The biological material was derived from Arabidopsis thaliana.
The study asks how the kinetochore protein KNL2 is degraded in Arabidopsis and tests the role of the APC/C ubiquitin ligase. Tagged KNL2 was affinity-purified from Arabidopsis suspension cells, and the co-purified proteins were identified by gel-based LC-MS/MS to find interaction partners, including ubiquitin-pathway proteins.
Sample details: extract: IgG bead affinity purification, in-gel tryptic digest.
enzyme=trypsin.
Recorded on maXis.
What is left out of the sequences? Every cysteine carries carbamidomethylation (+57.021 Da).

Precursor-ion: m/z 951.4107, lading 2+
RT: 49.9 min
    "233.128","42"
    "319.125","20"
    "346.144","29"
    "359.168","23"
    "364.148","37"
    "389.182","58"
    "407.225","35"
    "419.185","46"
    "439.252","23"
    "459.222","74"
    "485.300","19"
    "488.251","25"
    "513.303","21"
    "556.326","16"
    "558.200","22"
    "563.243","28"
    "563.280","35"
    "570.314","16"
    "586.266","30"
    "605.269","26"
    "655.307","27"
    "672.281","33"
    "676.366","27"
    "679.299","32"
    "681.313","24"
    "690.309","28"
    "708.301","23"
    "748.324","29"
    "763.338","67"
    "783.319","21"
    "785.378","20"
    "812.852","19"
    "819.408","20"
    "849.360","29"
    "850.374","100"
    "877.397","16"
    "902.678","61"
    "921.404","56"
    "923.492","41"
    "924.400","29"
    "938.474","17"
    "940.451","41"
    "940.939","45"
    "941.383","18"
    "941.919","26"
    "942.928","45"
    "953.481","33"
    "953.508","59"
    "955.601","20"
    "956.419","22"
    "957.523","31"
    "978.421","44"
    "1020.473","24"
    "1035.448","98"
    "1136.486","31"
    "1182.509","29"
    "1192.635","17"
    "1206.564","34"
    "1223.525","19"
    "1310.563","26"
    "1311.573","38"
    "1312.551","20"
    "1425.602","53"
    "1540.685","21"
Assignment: DFTIDSSTGGASGTWDER
Conf.: secure, 99%
Chemical formula: C79H116N22O33; Theoretical neutral mass: 1900.8075 Da; Error: -0.4 ppm; Explained intensity: 40%; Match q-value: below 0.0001; Stretches of unproven order: D1-T3, G13-T14, D16-R18
Fragment ions:
b3-H2O 346.14
b3 364.15
y3 419.19
b4-H2O 459.22
y4 605.27
b6 679.30
b7-H2O 748.32
y6 763.34
b8-H2O 849.36
y7 850.37
y8 921.40
b9 924.40
y9 978.42
y10 1035.45
y11 1136.49
y12 1223.53
y13 1310.56
y13 13C 1311.57
y14 1425.60